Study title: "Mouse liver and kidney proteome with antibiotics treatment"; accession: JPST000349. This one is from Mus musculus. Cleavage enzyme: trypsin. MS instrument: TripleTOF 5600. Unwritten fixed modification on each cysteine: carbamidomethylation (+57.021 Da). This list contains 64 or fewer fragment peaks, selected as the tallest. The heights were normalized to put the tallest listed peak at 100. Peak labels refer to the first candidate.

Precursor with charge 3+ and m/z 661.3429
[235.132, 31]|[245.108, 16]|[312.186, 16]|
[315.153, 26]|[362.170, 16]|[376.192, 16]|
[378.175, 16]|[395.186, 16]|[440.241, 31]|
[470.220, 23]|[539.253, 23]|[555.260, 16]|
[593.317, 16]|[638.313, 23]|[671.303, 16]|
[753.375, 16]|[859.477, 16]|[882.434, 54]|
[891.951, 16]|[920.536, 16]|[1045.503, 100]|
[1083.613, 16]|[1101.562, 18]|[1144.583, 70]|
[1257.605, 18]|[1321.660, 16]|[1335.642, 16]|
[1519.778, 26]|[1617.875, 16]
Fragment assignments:
440.241	y3
555.260	y4
882.434	y7
1045.503	y8
1144.583	y9
1519.778	y12
362.170	int. VDF
Sequences that fit:
  VTYVDFLVYDVLDQHR [90%]
Monoisotopic mass: 1980.9945 Da
Precursor error: +6.2 ppm
Protein: Glutathione S-transferase Mu 2 (Gstm2, P15626)
Order not shown by the fragments: V1-V4, D5-L7, D10-L12, Q14-R16